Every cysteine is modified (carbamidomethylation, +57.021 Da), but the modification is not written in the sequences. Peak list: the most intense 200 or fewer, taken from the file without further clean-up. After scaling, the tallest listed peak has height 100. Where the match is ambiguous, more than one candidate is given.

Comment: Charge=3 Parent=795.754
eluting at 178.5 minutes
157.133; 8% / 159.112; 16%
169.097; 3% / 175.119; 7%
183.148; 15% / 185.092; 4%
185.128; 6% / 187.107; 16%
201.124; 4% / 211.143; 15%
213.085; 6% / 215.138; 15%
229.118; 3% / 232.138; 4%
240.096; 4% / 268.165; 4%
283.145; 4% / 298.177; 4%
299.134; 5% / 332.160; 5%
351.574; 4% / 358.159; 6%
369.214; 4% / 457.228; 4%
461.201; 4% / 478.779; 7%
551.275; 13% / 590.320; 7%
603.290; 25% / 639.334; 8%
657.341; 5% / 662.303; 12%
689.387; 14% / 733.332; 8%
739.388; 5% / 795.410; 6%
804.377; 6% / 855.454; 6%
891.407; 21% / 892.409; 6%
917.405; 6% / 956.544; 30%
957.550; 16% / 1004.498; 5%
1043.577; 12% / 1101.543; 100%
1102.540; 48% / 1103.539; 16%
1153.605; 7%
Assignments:
* 159.112 = a2
* 169.097 = b2-18
* 175.119 = y1
* 183.148 = internal IP-28
* 187.107 = b2
* 201.124 = internal VT
* 211.143 = internal IP
* 215.138 = internal TI
* 229.118 = internal LD
* 232.138 = y2
* 298.177 = internal PLS
* 358.159 = internal LDE
* 369.214 = internal PLSA
* 457.228 = internal VLDE
* 551.275 = y11^2
* 639.334 = b6-18
* 657.341 = b6
* 662.303 = y6
* 733.332 = y7
* 804.377 = y8
* 891.407 = y9
* 892.409 = y9+i
* 1004.498 = y10
* 1101.543 = y11
* 1102.540 = y11+i
* 1103.539 = y11+2i
* 1153.605 = b11-18
Proposed sequence: SVLDELVVTNTIPLSAAAQACGR (high, 99%)
Explained intensity: 66%; Bond coverage: 10 of 22; From protein: Ribose-phosphate pyrophosphokinase (prs, Q9HVC5); Position in protein: 263-285

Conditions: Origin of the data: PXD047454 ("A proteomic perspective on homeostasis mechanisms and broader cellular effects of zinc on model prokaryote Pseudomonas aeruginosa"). Biological source: Pseudomonas aeruginosa PAO1. Proteomic study of how zinc availability affects Pseudomonas aeruginosa, comparing cultures grown in M9 minimal medium with or without 14.2 µM added Zn2+. Strain MPAO1 and a cntM knockout unable to make the zinc-complexing metabolite pseudopaline were used, with biological triplicates analysed by both DDA and DIA. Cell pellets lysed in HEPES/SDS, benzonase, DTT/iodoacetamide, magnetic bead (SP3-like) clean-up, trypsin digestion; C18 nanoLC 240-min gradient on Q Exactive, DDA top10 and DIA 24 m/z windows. Experimental condition: material: cells; medium: M9 minimal medium; time: 16 h (mid-log phase). The proteins were cleaved with trypsin. The instrument in this experiment was Q Exactive.